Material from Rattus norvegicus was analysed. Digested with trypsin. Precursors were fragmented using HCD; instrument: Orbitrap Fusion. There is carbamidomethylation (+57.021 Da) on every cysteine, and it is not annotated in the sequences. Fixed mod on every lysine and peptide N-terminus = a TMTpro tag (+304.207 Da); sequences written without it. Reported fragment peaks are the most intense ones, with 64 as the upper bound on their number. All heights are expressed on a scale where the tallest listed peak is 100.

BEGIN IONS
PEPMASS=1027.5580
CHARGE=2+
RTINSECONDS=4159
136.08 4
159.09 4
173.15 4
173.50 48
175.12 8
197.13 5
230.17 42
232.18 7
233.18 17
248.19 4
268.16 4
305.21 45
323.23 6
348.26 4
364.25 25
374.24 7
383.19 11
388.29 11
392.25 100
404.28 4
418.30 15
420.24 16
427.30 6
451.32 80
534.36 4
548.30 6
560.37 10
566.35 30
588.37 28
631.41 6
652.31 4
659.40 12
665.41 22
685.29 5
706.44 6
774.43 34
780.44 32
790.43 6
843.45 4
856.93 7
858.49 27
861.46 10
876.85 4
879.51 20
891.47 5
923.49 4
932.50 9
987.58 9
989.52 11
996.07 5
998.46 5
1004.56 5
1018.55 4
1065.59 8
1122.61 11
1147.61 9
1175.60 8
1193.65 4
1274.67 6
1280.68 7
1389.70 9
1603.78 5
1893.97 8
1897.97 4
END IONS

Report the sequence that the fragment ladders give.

Precursor m/z 1027.5580 at 2+ works out to 2053.101 Da neutral mass.

Reading the y ions from the C-terminus, with water plus a proton (19.018) as the start:
y1 451.32: +432.30 = K(+304.21)
y2 566.35: +115.03 = D
y3 665.41: +99.06 = V
y4 780.44: +115.03 = D
y5 879.51: +99.07 = V
y6 1065.59: +186.08 = W
y7 1122.61: +57.02 = G
y8 1193.65: +71.04 = A
y9 1280.68: +87.03 = S
How far from the last y ion to MH+? 773.43 = an unassigned stretch

b series, read from the N-terminus, starting from a proton (1.007):
b1 392.25: +391.24 = S with the terminal +304.21
b3 588.37: +196.12 = perhaps P + V (order unknown)
b4 659.40: +71.03 = A
b5 774.43: +115.03 = D
b6 861.46: +87.03 = S
b7 932.50: +71.04 = A
b8 989.52: +57.02 = G
b9 1175.60: +186.08 = W
b10 1274.67: +99.07 = V
b11 1389.70: +115.03 = D
b13 1603.78: +214.08 = perhaps D + V (order unknown)
From the last b ion up to MH+ less water: 432.32 = K(+304.21)

Combined: S[196.12 Da]ADSAGWVDVDK. These steps give only the mass of each gap.

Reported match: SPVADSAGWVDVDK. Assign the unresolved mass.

196.12 = PV (calculated 196.121)
The peptide's calculated mass is 2053.098 Da.

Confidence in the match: very high
Peak identities: immonium W 159.09 | int. PV 197.13 | int. PVA 268.16 | whole tag 305.21 | a1 364.25 | int. PVAD 383.19 | b1 392.25 | y1 451.32 | a3 560.37 | y2 566.35 | b3 588.37 | a4 631.41 | b4 659.40 | y3 665.41 | b5 774.43 | y4 780.44 | b6-H2O 843.45 | b6 861.46 | y5 879.51 | b7 932.50 | b8 989.52 | precursor-H2O^2+ 1018.55 | y6 1065.59 | y7 1122.61 | a9 1147.61 | b9 1175.60 | y8 1193.65 | b10 1274.67 | y9 1280.68 | b11 1389.70 | b13 1603.78